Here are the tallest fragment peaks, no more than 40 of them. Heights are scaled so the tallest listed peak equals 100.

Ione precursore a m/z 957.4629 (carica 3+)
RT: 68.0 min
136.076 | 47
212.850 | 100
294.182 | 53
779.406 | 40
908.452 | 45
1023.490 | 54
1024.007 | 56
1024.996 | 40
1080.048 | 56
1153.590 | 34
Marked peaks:
  136.076 imm(Y)
  294.182 y2
  779.406 y15 2+
  908.452 y17 2+
  1080.048 y20 2+
  1153.590 y21 2+
Candidate sequences:
1. ASYDQFLMVEEPSGGRPDEGLQAVFK 60%

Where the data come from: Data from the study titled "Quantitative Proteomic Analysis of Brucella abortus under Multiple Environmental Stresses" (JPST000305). The sample originates from Brucella abortus. The sample: strain: 104-M; material: cells. Enzymatic digestion was performed using trypsin. Spectra were acquired on Q Exactive.